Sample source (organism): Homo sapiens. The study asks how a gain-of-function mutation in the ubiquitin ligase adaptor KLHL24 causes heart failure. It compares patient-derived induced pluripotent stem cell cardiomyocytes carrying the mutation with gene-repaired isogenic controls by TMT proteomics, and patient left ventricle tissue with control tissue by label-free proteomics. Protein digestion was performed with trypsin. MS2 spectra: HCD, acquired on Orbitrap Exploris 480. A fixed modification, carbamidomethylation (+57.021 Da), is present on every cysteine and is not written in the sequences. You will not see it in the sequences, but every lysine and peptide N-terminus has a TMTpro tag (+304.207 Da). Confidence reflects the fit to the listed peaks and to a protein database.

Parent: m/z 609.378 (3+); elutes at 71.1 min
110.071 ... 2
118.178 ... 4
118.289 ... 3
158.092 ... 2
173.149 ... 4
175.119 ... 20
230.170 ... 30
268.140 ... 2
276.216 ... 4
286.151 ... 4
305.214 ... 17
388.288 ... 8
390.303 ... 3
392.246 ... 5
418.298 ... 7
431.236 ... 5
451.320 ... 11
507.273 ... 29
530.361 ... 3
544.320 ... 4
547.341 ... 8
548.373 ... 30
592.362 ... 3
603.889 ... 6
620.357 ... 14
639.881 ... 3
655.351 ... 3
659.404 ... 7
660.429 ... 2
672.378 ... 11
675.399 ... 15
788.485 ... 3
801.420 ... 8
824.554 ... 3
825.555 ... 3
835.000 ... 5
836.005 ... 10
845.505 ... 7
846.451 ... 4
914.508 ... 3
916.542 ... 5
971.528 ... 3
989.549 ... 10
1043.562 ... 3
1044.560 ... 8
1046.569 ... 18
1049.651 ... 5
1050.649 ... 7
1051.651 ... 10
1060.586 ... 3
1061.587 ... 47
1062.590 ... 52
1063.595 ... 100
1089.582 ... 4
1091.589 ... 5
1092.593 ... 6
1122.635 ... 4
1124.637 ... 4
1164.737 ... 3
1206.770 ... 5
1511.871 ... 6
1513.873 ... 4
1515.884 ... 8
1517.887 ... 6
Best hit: SDIPEKPK, 99%
Chemical formula: C64[13C]21H143N13[15N]6O23
Bond coverage: 6 of 7
From protein: Nucleolar transcription factor 1 (UBTF, P17480)
Position in protein: 193-200
Organism: Homo sapiens
Residues whose order the peaks leave open: P4-E5
Annotated peaks: intact tag 305.214 | b1 392.246 | y1 451.320 | b2 507.273 | y2-18 530.361 | y2 548.373 | a3 592.362 | y5^2+ 603.889 | b3 620.357 | b6^2+ 639.881 | y6^2+ 660.429 | b5 846.451 | y5 1206.770
Apparently also in the isolation window: LEQLGAQR/2 at m/z 609.86, with y1 175.119 | y4 431.236 | y5 544.320 | b2 547.341 | y6 672.378 | b3 675.399 | b4 788.485 | y7 801.420 | b5 845.505 | b6 916.542